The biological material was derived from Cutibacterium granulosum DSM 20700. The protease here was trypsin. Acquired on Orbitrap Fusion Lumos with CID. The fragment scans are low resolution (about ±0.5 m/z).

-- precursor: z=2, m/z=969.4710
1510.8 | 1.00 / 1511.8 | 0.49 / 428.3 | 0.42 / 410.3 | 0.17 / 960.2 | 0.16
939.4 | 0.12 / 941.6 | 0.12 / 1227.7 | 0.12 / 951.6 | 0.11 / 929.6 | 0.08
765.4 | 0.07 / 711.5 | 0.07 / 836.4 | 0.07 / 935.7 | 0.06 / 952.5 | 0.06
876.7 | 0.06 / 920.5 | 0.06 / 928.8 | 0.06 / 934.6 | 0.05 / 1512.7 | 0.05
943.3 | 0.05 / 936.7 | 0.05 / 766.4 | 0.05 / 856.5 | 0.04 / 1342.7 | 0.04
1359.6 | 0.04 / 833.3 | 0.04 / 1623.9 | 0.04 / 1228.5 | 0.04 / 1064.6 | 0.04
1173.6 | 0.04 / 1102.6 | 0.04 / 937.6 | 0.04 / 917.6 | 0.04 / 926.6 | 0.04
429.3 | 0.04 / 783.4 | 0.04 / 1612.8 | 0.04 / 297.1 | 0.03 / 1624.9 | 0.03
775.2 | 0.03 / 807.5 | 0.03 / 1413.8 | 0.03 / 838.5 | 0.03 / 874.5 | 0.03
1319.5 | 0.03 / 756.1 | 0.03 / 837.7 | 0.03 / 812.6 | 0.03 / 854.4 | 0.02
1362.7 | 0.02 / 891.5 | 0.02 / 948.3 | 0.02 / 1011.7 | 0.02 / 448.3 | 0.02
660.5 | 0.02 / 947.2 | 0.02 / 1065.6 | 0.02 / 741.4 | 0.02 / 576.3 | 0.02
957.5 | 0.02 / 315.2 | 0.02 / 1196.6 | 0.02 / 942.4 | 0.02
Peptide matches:
- ADKIPADYEVAGEMGLMK, 99%
Modified residues: none | Molecular formula: C84H136N20O28S2 | Error: +0.0 ppm | Cleavages seen: 11 of 17 | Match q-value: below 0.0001 | Neutral mass: 1936.927 Da | Order not fixed by the main ion series: A1-D2, A6-D7, G12-E13, G15-K18
Labelled peaks: b3-H2O (297.1); b3 (315.2); b4-H2O (410.3); b4 (428.3); b4 M+1 (429.3); y4 (448.3); b7 (711.5); y14²⁺ (756.1); y7 (765.4); y7 M+1 (766.4); y15²⁺ (812.6); y8 (836.4); b8-H2O (856.5); b8 (874.5); y16²⁺ (876.7); y9-H2O (917.6); y9 (935.7); y9 M+1 (936.7); parent-H2O²⁺ (960.2); y10 (1064.6); y10 M+1 (1065.6); b10 (1102.6); b11 (1173.6); y11 (1227.7); y11 M+1 (1228.5); b13 (1359.6); y13 (1413.8); y14 (1510.8); y14 M+1 (1511.8); y15 (1623.9); y15 M+1 (1624.9)